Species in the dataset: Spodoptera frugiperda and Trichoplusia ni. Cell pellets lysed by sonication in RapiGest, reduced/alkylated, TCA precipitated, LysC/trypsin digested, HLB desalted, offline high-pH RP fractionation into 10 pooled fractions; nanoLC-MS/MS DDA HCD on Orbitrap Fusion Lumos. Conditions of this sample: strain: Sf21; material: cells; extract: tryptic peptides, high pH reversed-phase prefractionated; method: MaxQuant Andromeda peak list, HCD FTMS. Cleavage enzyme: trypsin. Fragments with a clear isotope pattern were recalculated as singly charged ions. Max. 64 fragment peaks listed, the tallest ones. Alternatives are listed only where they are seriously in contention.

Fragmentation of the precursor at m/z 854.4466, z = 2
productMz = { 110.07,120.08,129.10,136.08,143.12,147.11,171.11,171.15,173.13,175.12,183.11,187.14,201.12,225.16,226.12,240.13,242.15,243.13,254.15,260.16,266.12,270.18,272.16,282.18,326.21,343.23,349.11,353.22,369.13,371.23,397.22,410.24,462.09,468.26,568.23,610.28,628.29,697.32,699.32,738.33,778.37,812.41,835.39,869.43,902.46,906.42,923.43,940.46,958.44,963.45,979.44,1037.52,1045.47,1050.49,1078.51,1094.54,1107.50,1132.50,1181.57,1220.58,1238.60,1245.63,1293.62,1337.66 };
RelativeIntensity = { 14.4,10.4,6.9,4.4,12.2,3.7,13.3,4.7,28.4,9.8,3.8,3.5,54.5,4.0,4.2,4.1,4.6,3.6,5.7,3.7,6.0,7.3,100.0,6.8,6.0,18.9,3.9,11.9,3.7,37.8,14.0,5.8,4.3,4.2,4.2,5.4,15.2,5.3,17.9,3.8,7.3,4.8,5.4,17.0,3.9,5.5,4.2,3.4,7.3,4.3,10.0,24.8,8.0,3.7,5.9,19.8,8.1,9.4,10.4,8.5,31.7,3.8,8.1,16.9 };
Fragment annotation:
ion	m/z
y2	260.16
y3	397.22
y4	468.26
y5	628.29
y6	699.32
y7	812.41
y8	869.43
y9	940.46
y10	1037.52
y11	1094.54
y12	1181.57
y13	1238.60
y14	1337.66
b2	201.12
b3	272.16
b4	371.23
y2-H2O	242.15
y2-NH3	243.13
y9-NH3	923.43
y13-H2O	1220.58
b2-H2O	183.11
b3-H2O	254.15
b4-H2O	353.22
a2	173.13
a4	343.23
VA-CO internal	143.12
VA internal	171.11
GPA internal	226.12
HQ internal	266.12
VAV internal	270.18
C[+57.0215]AH internal	369.13
PAGLA internal	410.24
immonium H	110.07
Top hit: TVAVVGSGPAGLAC[+57.0215]AHQL
P(correct): 99%
Other candidates: none found
Monoisotopic mass: 1706.8774 Da | Error: +0.7 ppm | Specificity: one end was not made by the enzyme